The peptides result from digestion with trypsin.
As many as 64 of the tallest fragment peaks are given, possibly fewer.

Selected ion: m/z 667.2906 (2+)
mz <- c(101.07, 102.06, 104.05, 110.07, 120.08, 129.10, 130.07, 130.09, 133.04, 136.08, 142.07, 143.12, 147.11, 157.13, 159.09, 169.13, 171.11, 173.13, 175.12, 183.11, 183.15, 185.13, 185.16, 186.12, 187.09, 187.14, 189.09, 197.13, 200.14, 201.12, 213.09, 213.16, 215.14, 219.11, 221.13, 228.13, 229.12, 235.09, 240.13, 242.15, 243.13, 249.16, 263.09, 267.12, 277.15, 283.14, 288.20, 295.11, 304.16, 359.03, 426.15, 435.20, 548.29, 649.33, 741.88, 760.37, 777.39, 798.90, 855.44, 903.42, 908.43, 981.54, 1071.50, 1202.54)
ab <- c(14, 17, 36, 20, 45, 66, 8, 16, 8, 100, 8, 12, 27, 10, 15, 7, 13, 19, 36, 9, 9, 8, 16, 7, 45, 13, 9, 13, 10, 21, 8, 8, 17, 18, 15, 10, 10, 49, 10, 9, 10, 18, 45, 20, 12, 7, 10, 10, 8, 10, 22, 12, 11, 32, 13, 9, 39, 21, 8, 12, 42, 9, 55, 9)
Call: MMYMQTLMER
Confidence: 99%
PTMs: none
Theoretical neutral mass: 1332.5699 Da
Share of listed intensity explained: 49%
Backbone bonds with an ion: 9 of 9
Order not fixed by the main ion series: none
Assignments:
175.12  y1
304.16  y2
435.20  y3
548.29  y4
649.33  y5
777.39  y6
908.43  y7
1071.50  y8
1202.54  y9
263.09  b2
426.15  b3
235.09  a2
187.14  int(TL-CO)
197.13  int(TL-H2O)
215.14  int(TL)
267.12  int(MY-CO)
295.11  int(MY)
101.07  immonium Q
102.06  immonium E
104.05  immonium M
136.08  immonium Y